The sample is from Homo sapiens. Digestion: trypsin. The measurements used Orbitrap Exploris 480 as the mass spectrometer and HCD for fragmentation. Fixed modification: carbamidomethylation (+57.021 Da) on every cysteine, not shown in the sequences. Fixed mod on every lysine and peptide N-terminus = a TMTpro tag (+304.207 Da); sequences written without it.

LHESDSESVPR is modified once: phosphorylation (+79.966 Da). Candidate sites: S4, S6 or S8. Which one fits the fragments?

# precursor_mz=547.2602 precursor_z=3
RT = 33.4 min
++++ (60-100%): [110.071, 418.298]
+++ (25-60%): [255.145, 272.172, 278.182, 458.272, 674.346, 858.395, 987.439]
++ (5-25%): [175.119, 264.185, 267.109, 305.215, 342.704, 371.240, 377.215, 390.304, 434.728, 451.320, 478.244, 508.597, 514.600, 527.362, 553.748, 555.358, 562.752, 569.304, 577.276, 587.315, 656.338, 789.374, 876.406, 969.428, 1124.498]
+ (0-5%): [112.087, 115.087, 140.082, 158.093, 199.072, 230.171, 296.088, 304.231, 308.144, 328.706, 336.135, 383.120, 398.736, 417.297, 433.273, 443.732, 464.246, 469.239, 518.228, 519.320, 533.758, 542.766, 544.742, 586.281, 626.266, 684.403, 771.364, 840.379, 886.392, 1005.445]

Putting the modification on S4 matches y6 at 674.346 and y7 at 789.374; putting it on S6 does not. The site that agrees with y4 at 458.272, y5 at 587.315 and y6 at 674.346 is S4 and not S8. Answer: S4 (LHES[Phospho]DSESVPR).

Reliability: high
Fragment assignments:
110.071 → immonium H
112.087 → immonium R-NH3
158.093 → y1-NH3
175.119 → y1
255.145 → y2-NH3
267.109 → HE internal
272.172 → y2
278.182 → b2++
305.215 → whole tag
342.704 → b3++
371.240 → y3
377.215 → b4-H3PO4++
390.304 → a1
418.298 → b1
434.728 → b5-H3PO4++
458.272 → y4
478.244 → b6-H3PO4++
514.600 → p-H3PO4+++
518.228 → b6-H2O++
527.362 → a2
542.766 → b7-H3PO4++
555.358 → b2
562.752 → y10-H3PO4++
569.304 → y5-H2O
586.281 → b8-H3PO4++
587.315 → y5
626.266 → b8-H2O++
656.338 → y6-H2O
674.346 → y6
684.403 → b3
771.364 → y7-H2O
789.374 → y7
858.395 → y8-H3PO4
987.439 → y9-H3PO4
1124.498 → y10-H3PO4